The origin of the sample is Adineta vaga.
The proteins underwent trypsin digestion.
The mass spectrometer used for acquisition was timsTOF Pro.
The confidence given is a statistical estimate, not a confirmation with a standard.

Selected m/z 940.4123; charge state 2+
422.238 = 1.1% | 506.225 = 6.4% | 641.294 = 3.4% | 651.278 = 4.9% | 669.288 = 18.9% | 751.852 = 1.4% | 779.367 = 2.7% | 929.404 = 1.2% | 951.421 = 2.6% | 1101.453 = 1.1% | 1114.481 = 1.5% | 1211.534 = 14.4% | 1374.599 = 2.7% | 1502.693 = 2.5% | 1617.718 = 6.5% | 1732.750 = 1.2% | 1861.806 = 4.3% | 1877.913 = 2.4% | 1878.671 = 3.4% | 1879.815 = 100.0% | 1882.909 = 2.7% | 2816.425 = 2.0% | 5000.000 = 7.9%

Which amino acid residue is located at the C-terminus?
K = lysine.

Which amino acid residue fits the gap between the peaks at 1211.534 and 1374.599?
The peaks are 163.065 apart, matching tyrosine (Y) with residue mass 163.063.

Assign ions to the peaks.
y3 +QFK = 422.238; y6 +NQD = 779.367; y8 +GD = 951.421; y9 +Y = 1114.481; y10 +P = 1211.534; y11 +Y = 1374.599; y12 +K = 1502.693; y12(2+) = 751.852; y13 +D = 1617.718; y14 +D = 1732.750; b4 = 506.225; b5 +Y = 669.288; b7 +PY = 929.404; b9 +GD = 1101.453; b5-H2O = 651.278; a5 = 641.294; precursor = 1879.815

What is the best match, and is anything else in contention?
* FDDKYPYGDNQDQFK, 0.99

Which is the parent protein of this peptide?
Endoplasmic reticulum resident protein 29 (IZO911_LOCUS27948, A0A818IJL2, Adineta steineri), residues 48 to 62 (shared; other genes: 3).

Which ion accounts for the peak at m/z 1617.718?
m/z 1617.718 is due to y13, that is, the last 13 residues (DKYPYGDNQDQFK), charge 1+.

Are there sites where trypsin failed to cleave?
1 skipped, after K4.

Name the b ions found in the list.
b4, b5, b7 and b9.